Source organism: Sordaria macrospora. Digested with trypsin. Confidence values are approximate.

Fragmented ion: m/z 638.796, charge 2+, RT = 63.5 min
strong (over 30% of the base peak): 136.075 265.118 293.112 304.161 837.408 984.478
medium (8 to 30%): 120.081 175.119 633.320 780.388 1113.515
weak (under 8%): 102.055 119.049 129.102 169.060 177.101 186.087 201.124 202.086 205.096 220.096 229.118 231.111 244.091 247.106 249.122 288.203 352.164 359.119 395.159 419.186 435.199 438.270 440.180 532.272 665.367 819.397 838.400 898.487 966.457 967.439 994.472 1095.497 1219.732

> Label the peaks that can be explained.
- 175.12: y1
- 304.16: y2
- 419.19: y3
- 532.27: y4
- 633.32: y5
- 780.39: y6
- 837.41: y7
- 984.48: y8
- 1113.52: y9
- 293.11: b2
- 440.18: b3
- 819.40: y7-H2O
- 265.12: a2
- 177.10: int. FG-CO
- 201.12: int. LD-CO
- 205.10: int. FG
- 229.12: int. LD
- 231.11: int. FT-H2O
- 249.12: int. FT
- 352.16: int. FGF
- 102.06: imm. E
- 120.08: imm. F
- 136.08: imm. Y

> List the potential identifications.
YEFGFTLDER - 99%

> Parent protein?
5-oxoprolinase (SMACR_03136, A0A8S8ZXX1), residues 648 to 657.

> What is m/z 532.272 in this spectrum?
The identity of the m/z 532.272 peak is y4: the last 4 residues (LDER), charge 1+.